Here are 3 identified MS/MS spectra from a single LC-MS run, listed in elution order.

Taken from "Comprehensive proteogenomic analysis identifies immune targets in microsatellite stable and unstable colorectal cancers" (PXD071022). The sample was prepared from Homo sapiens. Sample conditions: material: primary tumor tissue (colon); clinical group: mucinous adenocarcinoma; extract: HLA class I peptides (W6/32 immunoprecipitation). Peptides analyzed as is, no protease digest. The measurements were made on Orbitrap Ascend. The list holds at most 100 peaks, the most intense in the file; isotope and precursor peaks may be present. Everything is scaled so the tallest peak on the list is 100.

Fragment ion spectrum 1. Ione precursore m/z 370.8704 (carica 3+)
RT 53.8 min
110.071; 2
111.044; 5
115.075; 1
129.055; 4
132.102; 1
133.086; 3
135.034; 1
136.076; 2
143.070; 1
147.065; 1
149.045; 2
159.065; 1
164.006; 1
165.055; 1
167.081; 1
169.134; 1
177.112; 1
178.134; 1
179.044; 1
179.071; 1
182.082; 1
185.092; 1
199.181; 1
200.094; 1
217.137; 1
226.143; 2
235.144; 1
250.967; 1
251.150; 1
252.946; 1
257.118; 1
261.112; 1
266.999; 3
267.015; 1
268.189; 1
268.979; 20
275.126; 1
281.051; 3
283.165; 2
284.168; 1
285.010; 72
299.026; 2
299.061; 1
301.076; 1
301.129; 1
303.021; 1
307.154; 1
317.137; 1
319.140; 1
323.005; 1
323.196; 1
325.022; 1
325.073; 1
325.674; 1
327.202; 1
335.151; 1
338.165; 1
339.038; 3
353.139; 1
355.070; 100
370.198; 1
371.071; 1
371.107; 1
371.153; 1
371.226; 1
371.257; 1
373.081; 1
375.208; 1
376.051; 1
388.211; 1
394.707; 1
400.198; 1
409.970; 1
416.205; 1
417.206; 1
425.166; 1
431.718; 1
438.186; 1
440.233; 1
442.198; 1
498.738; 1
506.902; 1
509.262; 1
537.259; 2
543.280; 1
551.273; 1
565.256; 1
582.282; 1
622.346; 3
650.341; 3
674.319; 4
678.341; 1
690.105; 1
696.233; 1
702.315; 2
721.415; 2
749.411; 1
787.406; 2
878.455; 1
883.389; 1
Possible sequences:
  VYHHLVETL: probable
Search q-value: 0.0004; Protein match: Glutathione hydrolase 5 proenzyme (GGT5, P36269)
Fragment matches:
650.341  b5
622.346  a5
537.259  b4
110.071  immonium H
136.076  immonium Y
721.415  a6
325.674  b5++
749.411  b6
235.144  a2
400.198  b3
132.102  y1
375.208  b6++
878.455  b7
509.262  a4

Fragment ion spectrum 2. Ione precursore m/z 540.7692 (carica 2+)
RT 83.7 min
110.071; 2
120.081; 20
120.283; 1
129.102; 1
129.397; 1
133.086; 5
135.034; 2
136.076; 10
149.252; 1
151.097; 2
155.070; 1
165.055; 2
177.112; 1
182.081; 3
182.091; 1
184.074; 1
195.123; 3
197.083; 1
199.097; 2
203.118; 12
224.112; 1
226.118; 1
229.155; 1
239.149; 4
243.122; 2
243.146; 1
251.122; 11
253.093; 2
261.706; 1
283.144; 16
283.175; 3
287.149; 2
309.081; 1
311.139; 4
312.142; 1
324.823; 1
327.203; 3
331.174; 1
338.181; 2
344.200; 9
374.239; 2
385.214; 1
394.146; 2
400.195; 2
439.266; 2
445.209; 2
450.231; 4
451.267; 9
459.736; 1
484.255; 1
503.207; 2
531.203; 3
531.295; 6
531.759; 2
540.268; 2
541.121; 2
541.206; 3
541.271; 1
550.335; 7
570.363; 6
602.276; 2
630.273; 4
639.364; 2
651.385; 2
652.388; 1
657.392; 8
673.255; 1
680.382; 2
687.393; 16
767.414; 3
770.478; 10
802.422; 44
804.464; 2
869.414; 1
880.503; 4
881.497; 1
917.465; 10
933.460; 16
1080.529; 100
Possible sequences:
  FMDHVLRY: confident
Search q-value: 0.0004; Protein match: ATP-citrate synthase (ACLY, P53396)
Fragment matches:
1080.529  p
802.422  y6
120.081  immonium F
933.460  y7
687.393  y5
251.122  a2
136.076  immonium Y
451.267  y3
344.200  y5++
550.335  y4
450.231  b7++
630.273  b5
182.081  y1
531.203  b4
531.759  p-H2O++
110.071  immonium H
338.181  y2
602.276  a5
394.146  b3
503.207  a4

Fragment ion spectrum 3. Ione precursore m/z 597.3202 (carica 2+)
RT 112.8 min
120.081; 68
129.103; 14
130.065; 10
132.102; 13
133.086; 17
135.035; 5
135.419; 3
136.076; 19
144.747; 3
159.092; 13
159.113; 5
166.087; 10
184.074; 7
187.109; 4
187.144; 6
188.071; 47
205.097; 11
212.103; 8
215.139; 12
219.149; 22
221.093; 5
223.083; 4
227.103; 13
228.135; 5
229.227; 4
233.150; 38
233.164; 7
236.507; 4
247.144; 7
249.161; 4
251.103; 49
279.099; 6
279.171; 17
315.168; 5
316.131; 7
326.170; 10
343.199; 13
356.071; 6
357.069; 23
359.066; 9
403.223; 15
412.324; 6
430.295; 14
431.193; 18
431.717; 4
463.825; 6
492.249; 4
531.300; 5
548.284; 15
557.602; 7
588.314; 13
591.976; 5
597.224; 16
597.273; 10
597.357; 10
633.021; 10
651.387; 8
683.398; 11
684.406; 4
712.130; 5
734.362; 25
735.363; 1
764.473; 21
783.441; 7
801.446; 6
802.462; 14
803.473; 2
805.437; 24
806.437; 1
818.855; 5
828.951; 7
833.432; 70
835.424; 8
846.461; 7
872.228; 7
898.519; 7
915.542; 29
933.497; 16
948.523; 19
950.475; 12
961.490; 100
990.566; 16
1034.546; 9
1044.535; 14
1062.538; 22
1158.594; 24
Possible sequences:
  DYLRWVQTL: confident
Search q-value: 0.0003; Protein match: Apolipoprotein E (APOE, P02649)
Fragment matches:
961.490  b7
833.432  b6
251.103  a2
233.150  y2
915.542  y7
734.362  b5
805.437  a6
1062.538  b8
136.076  immonium Y
933.497  a7
548.284  b4
1044.535  b8-H2O
802.462  y6
343.199  y3-H2O
132.102  y1
588.314  p-H2O++
159.092  immonium W
215.139  y2-H2O
1034.546  a8
898.519  y7-NH3
279.099  b2
228.135  int VQ
735.363  b5 isotope
806.437  a6 isotope